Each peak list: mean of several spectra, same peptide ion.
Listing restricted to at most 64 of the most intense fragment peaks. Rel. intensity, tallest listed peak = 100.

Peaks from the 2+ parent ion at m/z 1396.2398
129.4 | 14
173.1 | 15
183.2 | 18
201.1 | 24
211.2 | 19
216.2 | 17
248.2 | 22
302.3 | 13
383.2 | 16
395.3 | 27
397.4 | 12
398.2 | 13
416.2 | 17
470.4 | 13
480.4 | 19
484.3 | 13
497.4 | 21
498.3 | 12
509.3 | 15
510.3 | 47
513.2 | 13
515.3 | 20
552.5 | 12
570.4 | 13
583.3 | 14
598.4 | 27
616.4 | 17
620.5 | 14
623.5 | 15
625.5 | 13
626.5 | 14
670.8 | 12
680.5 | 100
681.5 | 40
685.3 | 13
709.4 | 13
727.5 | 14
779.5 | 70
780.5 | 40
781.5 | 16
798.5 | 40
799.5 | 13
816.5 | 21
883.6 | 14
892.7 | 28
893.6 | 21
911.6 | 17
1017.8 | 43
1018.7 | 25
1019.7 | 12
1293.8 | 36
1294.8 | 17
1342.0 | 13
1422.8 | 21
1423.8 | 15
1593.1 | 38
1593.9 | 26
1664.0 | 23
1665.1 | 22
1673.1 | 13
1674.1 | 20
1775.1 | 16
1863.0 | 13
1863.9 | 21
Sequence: SLSQVTEALAQAGLESSNLIVGIDFTK - 99%
Mods: none | Bonds covered: 17 of 26
Explained peaks: 173.1 = a(2), 183.2 = b(2)-H2O, 201.1 = b(2), 248.2 = y(2), 395.3 = y(3), 398.2 = b(4)-H2O, 416.2 = b(4), 497.4 = b(5)-H2O, 510.3 = y(4), 515.3 = b(5), 598.4 = b(6)-H2O, 616.4 = b(6), 623.5 = y(5), 680.5 = y(6), 681.5 = y(6) M+1, 727.5 = b(7)-H2O, 779.5 = y(7), 780.5 = y(7) M+1, 798.5 = b(8)-H2O, 816.5 = b(8), 892.7 = y(8), 893.6 = y(8) M+1, 911.6 = b(9)-H2O, 1293.8 = y(12), 1294.8 = y(12) M+1, 1422.8 = y(13), 1423.8 = y(13) M+1, 1593.1 = y(15), 1593.9 = y(15) M+1, 1664.0 = y(16), 1665.1 = y(16) M+1, 1775.1 = y(17)-NH3, 1863.0 = y(18)

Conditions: The sample comes from Zea mays. The peptide ions were fragmented by HCD. Fragment tolerance: 0.5 m/z.